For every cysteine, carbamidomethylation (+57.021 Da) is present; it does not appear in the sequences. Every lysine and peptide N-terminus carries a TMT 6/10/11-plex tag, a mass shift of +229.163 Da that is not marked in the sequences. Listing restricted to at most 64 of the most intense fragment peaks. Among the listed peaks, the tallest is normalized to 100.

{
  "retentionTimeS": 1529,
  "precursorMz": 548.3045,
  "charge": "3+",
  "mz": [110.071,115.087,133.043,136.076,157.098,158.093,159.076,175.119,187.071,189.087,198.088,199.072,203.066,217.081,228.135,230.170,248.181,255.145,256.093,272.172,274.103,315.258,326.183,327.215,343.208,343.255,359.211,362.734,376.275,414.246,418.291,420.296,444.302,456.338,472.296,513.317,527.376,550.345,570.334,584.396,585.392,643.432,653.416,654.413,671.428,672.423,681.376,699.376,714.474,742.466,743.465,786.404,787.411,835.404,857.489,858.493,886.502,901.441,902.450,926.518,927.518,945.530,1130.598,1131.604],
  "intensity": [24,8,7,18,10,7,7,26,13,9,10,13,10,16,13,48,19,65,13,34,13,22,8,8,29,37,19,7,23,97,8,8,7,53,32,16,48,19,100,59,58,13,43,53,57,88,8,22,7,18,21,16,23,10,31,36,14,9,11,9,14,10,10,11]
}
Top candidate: ILAGSADSEGVAAPR (confidence 99%)
Molecular formula: C67[13C]4H120N19[15N]O24; Matched intensity: 65%; From protein: ProSAAS (PCSK1N, Q9UHG2); Protein's organism: Homo sapiens
Fragment ions:
157.098	internal GV
158.093	y1-NH3
159.076	internal SA
175.119	y1
187.071	internal AD
189.087	internal SE-CO
199.072	internal SE-H2O
203.066	internal DS
217.081	internal SE
228.135	internal GVA
230.170	cleaved tag
255.145	y2-NH3
256.093	internal SAD-H2O
272.172	y2
274.103	internal SAD
315.258	a1
326.183	y3-NH3
343.208	y3
343.255	b1
414.246	y4
456.338	b2
513.317	y5
527.376	b3
570.334	y6
584.396	b4
643.432	a5
653.416	b5-H2O
671.428	b5
681.376	y7-H2O
699.376	y7
714.474	a6
742.466	b6
786.404	y8
857.489	b7
901.441	y9
926.518	b8-H2O
1130.598	b10
1131.604	b10 isotope

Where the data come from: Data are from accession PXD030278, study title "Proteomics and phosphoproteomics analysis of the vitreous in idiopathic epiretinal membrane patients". Source species: Homo sapiens. The sample: material: vitreous humor. Cleavage enzyme: trypsin. Recorded with HCD fragmentation (instrument: Orbitrap Exploris 480).